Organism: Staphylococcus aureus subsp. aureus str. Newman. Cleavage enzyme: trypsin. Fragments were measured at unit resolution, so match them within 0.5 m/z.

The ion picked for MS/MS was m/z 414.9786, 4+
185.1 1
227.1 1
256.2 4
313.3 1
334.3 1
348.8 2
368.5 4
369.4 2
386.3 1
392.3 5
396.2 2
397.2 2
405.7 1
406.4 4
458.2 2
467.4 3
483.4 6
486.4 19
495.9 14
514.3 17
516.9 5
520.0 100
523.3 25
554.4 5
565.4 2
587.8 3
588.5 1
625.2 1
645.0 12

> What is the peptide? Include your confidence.
VTR(+10.01)EEVEHIANLAR(+10.01)
Reliability: 0.99

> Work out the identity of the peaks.
256.2,y_2+
467.4,y_8++
483.4,y_4+
486.4,y_12+++
495.9,b_8++
516.9,y_9++
520.0,y_13+++
554.4,y_5+
587.8,b_10++
645.0,b_11++

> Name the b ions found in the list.
b8, b10 and b11.

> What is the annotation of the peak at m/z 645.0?
m/z 645.0, ion b_11++, the first 11 residues (VTREEVEHIAN), charge 2+.

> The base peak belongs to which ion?
Ion y_13+++ is the peak at m/z 520.0: the last 13 residues (TREEVEHIANLAR), charge 3+.